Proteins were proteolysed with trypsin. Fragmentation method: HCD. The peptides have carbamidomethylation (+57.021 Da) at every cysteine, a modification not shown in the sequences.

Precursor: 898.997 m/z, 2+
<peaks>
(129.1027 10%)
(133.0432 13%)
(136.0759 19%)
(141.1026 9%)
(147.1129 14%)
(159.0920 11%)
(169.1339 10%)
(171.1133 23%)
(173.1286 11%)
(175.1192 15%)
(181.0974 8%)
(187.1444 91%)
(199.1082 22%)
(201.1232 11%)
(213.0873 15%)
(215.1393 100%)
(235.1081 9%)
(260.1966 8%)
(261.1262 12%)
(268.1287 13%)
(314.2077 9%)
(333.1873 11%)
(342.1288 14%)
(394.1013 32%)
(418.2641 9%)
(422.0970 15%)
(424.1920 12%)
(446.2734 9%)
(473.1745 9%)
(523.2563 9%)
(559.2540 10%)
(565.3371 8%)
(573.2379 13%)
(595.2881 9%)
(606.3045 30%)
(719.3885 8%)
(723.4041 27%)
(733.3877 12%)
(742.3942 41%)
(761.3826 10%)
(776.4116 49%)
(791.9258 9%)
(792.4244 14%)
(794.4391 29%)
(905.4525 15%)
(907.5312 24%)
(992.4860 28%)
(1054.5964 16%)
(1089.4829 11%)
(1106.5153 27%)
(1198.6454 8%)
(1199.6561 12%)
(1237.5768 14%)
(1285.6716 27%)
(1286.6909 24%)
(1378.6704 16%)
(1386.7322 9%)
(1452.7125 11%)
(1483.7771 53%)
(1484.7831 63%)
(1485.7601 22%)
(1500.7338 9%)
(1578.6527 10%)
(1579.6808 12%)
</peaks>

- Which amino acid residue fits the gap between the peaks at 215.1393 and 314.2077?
  Delta = 99.0684; match: valine (V) (residue mass 99.0684).

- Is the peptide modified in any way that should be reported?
  The answer is no.

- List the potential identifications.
  TIVPTSGSFLAGTFSALK (prob. 99%)

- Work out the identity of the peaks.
  129.1027  y1-H2O+
147.1129  y1+
187.1444  a2+
215.1393  b2+
260.1966  y2+
314.2077  b3+
418.2641  y4+
565.3371  y5+
723.4041  y7+
733.3877  y15-H2O++
742.3942  y15++
791.9258  y16++
792.4244  y16++ iso1
794.4391  y8+
907.5312  y9+
1054.5964  y10+
1198.6454  y12+
1285.6716  y13+
1386.7322  y14+
1483.7771  y15+
1484.7831  y15+ iso1

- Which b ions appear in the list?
  b2 and b3.

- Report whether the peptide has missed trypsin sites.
  None.

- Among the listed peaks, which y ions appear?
  y1, y2, y4, y5, y7, y8, y9, y10, y12, y13, y14, y15 and y16.

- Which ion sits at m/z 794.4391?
  m/z 794.4391, ion y8+, the last 8 residues (AGTFSALK), charge 1+.